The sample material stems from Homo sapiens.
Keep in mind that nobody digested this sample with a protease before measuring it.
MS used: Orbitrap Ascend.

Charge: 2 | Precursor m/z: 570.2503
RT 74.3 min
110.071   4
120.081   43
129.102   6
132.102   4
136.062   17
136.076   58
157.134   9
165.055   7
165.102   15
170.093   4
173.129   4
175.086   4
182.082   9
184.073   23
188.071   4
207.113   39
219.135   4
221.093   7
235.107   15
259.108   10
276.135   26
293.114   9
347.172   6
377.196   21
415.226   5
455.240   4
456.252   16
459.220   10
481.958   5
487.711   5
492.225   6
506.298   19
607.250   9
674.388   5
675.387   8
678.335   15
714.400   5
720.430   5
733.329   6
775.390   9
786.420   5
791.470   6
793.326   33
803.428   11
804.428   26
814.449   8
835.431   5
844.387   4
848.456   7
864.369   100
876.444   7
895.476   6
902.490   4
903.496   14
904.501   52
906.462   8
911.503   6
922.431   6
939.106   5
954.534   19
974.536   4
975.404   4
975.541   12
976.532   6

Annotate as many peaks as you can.
immonium F 120.081, b2-NH3 259.108, b2 276.135, b3 347.172, y3 377.196, y8-H2O++ 487.711, y4 492.225, y5 607.250, y6 793.326, y7 864.369, y8-NH3 975.404

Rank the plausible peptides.
#1 FQAWDDARM | 0.99
Probably co-isolated: AIYATIPVYK (2+), giving y4 506.298, y6 720.430, y7 791.470, y8 954.534